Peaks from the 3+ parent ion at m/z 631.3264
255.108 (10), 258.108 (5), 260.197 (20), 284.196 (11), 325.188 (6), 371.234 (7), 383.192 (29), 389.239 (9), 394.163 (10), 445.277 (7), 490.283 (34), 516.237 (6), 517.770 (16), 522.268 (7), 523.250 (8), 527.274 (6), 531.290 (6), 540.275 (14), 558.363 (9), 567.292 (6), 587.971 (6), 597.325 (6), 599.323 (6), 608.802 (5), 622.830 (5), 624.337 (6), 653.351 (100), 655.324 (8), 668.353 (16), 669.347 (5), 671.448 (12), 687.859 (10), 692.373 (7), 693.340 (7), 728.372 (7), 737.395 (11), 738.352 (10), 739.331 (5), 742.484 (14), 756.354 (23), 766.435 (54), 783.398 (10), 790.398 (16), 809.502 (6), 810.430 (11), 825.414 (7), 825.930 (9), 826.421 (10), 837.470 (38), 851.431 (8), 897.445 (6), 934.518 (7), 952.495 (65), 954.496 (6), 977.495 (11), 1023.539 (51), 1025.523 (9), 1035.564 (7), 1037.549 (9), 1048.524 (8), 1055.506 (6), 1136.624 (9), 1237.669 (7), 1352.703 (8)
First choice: GTNPAVDTLADALYTELK, probability 0.50 / GTNPAVDTLADALYTEIK, probability 0.50
Mass alone cannot separate the I and L versions.
Observed mass: 1890.957 Da
Identified fragments (first sequence):
| m/z | ion |
|---|---|
| 653.351 | y5 |
| 952.495 | y8 |
| 766.435 | y6 |
| 1023.539 | y9 |
| 837.470 | y7 |
| 490.283 | y4 |
| 383.192 | internal PAVD |
| 756.354 | b8 |
| 260.197 | y2 |
| 540.275 | b6 |
| 810.430 | y15++ |
| 738.352 | b8-H2O |
| 255.108 | b3-H2O |
| 394.163 | internal YTE |
| 389.239 | y3 |
| 1136.624 | y10 |
| 523.250 | b6-NH3 |
| 851.431 | b9-H2O |
| 1352.703 | y12 |
| 522.268 | b6-H2O |
| 1237.669 | y11 |
| 371.234 | y3-H2O |
| 597.325 | internal PAVDTL |
| 1055.506 | b11 |
| 258.108 | internal ADA |
| 739.331 | b8-NH3 |
Another precursor seems to contribute: IGLIGGGQIGGNLALLAVQK [z=3] - b3 284.196, y4 445.277, y5 558.363, y6 671.448, y7 742.484

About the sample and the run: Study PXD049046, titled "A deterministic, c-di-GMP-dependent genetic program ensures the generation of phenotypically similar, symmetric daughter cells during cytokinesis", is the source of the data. Derived from Myxococcus xanthus. Sample conditions: material: cells; treatment: biotin 100 µM and cephalexin 35 µg/ml; time: 4 h; medium: 1% CTT liquid medium; extract: streptavidin enrichment of biotinylated proteins, on-bead tryptic digest. Protease for the digest: trypsin. Instrument: Orbitrap Exploris 480 (fragmentation by HCD).